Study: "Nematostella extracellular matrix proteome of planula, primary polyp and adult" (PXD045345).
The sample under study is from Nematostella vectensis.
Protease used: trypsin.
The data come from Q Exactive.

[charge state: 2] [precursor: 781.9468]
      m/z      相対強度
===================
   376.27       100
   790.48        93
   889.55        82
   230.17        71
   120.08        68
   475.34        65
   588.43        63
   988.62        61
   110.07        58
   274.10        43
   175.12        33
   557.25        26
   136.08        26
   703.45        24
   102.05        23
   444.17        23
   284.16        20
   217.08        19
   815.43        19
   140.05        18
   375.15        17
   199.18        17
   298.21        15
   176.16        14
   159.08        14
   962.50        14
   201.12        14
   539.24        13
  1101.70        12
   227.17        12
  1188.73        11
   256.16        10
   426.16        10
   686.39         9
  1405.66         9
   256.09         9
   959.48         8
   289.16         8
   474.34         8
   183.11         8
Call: TGDTSIVVSDIVK[+229.1629]
P(correct): 0.99
Modifications: a TMT 6/10/11-plex tag on K13 | Molecular formula: C65[13C]4H120N15[15N]O24 | Calculated mass: 1561.8766 Da | Precursor error: +1.6 ppm | Explained intensity: 65% | From protein: PDZ domain-containing protein (NEMVEDRAFT_v1g102827, A7S3A0) | Position in protein: 28-40 | Taxon: Nematostella vectensis | Observed mass: 1561.879 Da
Interpreted peaks:
376.27 → y_1+ +K[+229.1629]
475.34 → y_2+ +V
588.43 → y_3+ +I
703.45 → y_4+ +D
790.48 → y_5+ +S
889.55 → y_6+ +V
988.62 → y_7+ +V
1101.70 → y_8+ +I
1188.73 → y_9+ +S
159.08 → b_2+ +TG
274.10 → b_3+ +D
375.15 → b_4+ +T
256.09 → b_3-H2O+
444.17 → b_5-H2O+
557.25 → b_6-H2O+
183.11 → internal SI-H2O
201.12 → internal SI
217.08 → internal DT
230.17 → tag ion